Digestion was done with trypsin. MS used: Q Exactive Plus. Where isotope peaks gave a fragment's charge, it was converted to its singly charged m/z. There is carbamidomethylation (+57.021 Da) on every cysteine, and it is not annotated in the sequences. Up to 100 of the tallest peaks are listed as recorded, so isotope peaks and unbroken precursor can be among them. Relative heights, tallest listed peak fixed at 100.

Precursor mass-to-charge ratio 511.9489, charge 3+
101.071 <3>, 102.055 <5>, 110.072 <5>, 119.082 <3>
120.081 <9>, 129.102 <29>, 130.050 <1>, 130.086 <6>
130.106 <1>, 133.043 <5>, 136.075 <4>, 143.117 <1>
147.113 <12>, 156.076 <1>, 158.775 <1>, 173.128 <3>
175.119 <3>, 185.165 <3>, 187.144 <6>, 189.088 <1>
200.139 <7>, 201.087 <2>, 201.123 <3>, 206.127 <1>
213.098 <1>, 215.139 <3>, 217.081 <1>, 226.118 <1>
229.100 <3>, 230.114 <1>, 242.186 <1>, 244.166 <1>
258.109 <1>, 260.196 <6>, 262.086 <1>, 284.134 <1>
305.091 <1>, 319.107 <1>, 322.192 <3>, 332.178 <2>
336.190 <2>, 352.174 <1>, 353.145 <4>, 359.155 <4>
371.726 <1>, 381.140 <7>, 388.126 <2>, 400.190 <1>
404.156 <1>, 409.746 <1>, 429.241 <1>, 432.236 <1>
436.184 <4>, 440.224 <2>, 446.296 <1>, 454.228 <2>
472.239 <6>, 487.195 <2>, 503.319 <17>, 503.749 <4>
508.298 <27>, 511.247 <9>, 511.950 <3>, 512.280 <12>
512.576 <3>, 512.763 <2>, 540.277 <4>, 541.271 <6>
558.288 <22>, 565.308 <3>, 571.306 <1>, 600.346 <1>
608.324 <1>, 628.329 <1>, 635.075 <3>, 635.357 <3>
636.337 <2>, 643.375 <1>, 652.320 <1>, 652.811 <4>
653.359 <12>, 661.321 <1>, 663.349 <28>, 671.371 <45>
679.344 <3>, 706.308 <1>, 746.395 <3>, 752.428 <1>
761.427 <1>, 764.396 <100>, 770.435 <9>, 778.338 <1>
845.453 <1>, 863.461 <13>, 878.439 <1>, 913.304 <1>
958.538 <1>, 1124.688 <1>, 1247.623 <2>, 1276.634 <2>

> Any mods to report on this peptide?
None.

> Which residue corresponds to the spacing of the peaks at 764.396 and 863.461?
Between the peaks lies a gap of 99.065, matching valine (V), for which the residue mass is 99.068.

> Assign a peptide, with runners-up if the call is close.
AKTGAELVTCGSVLK
Reliability: 99%

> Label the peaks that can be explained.
102.055 E immonium, 129.102 y1-H2O, 130.086 y1-NH3, 130.106 y1-H2O 13C, 133.043 C(cam) immonium, 147.113 y1, 173.128 internal-VT-CO, 200.139 b2, 201.087 internal-AE, 201.123 internal-VT, 215.139 y4-NH3(2+), 230.114 internal-TGA, 242.186 y2-H2O, 258.109 internal-GAE, 260.196 y2, 262.086 internal-TC, 305.091 internal-CGS, 319.107 internal-TCG, 332.178 y6(2+), 336.190 b7(2+), 359.155 internal-TGAE, 429.241 b5, 432.236 y8(2+), 446.296 y4, 503.319 y5, 511.950 precursor(3+), 540.277 b6-H2O, 558.288 b6, 608.324 y12-H2O(2+), 643.375 a7, 653.359 b7-H2O, 663.349 y6, 671.371 b7, 752.428 b8-H2O, 764.396 y7, 770.435 b8, 845.453 y8-H2O, 863.461 y8, 958.538 y9-H2O

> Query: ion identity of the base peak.
You are looking at y7 at m/z 764.396, which corresponds to the last 7 residues (TCGSVLK), charge 1+.

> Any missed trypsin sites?
Missed cleavages: 1; C-terminal to K2.